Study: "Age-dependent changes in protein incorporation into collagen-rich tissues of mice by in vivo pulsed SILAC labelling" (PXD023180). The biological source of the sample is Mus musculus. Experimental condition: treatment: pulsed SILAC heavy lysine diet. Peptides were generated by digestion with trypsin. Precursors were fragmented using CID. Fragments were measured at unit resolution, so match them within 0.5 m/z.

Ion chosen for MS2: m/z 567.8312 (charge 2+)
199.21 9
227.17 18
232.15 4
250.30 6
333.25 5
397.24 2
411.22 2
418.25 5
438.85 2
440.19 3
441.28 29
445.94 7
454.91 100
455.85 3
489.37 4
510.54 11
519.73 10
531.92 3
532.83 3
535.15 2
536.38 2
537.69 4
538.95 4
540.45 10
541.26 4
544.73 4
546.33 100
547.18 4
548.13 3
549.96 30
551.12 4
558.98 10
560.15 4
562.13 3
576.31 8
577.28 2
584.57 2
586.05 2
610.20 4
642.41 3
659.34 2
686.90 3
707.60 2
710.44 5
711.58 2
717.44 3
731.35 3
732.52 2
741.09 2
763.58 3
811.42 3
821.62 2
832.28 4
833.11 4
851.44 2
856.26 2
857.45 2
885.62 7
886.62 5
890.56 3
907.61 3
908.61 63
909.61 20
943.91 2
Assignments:
454.91 y9(2+)
908.61 y9
909.61 y9 isotope
227.17 b2
510.54 y10-H2O(2+)
558.98 p-H2O(2+)
519.73 y10(2+)
199.21 a2
576.31 y6
885.62 b9
250.30 y2
418.25 y4
710.44 y7
489.37 y5
890.56 y9-H2O
717.44 b7
577.28 y6 isotope
711.58 y7 isotope
Peptide matches: {"PEPTK(+6.02)SAPAPK(+6.02)": "99%"}
Theoretical neutral mass: 1133.6483 Da
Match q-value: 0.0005